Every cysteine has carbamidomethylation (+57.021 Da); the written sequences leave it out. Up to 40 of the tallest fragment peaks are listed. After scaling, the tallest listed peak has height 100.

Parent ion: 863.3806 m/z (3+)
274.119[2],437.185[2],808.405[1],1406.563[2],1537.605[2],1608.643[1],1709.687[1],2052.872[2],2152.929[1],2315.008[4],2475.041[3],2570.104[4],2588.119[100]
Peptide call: LCYVALDFEQEMATAASSSSLEK + a potassium ion in place of a proton (+37.956 Da) (site open), probability 40%; else another sequence or form, probability 60%
Measured neutral mass: 2587.120 Da
What each peak is: {"808.41": "y8", "2052.87": "y19", "2315.01": "y21 +YV", "2475.04": "y22 +C", "274.12": "b2 +LC", "437.19": "b3 +Y", "1406.56": "b11", "1537.61": "b12 +M", "1608.64": "b13 +A", "1709.69": "b14 +T", "2588.12": "parent"}

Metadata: Taxonomy: Homo sapiens. Sample details: strain: Caco-2; material: cells. Enzyme: trypsin. The instrument was Q Exactive. Fragments with a clear isotope pattern were recalculated as singly charged ions.